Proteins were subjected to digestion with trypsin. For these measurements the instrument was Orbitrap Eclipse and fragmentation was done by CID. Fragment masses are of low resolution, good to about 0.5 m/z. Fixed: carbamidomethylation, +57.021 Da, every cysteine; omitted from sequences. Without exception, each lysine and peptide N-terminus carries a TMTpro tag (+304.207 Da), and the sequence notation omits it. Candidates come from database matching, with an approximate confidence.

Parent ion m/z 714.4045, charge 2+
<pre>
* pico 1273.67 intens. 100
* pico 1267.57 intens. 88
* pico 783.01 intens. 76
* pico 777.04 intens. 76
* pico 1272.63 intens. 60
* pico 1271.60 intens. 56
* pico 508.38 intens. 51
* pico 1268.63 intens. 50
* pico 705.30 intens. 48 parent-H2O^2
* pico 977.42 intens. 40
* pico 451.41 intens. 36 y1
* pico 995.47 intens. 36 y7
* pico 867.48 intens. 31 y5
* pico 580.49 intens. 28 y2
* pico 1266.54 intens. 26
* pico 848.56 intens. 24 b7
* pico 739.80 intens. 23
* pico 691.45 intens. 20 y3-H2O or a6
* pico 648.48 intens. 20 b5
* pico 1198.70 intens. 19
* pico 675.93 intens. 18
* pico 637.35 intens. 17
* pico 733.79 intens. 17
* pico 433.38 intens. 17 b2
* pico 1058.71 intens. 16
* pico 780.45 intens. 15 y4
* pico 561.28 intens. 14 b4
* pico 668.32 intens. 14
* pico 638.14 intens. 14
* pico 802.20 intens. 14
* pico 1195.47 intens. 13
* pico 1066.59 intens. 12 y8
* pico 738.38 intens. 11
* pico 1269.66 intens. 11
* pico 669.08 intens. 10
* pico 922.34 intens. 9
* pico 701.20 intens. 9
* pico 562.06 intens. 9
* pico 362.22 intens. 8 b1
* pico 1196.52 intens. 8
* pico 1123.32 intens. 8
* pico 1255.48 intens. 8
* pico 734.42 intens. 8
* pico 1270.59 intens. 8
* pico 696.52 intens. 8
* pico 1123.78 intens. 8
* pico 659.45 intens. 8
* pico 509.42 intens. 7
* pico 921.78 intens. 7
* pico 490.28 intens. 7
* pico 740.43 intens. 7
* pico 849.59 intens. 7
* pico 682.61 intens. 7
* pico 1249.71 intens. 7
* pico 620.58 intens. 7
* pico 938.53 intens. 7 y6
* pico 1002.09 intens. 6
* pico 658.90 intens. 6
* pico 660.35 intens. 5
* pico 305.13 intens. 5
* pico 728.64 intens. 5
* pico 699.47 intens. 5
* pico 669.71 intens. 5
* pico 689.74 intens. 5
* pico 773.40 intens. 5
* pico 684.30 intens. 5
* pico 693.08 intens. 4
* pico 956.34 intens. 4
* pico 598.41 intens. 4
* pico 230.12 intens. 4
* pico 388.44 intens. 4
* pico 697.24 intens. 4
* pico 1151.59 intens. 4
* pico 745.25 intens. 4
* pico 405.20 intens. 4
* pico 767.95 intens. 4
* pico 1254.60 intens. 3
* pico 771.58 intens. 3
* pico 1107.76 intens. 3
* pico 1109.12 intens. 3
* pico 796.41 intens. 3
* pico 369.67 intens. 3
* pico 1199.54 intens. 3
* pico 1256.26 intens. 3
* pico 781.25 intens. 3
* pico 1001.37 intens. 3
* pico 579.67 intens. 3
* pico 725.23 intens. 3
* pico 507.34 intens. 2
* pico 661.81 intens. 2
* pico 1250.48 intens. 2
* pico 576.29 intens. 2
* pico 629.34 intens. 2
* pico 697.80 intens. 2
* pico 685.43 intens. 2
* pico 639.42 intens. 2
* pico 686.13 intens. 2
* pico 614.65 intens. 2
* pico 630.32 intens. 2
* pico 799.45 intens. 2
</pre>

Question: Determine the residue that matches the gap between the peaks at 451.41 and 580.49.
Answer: Spacing 129.08 -> glutamate (E), residue mass 129.04.

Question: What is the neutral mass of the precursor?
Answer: 1426.794 Da, which is the difference m/z − 1.00728 multiplied by 2.

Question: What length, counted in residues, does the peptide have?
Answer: It contains 9 residues.

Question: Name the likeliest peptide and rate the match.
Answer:
1) GAGASAEEK | very strong

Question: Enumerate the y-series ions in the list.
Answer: y1, y2, y4, y5, y6, y7 and y8.

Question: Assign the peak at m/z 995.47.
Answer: What appears at m/z 995.47 is y7, namely the last 7 residues (GASAEEK), charge 1+.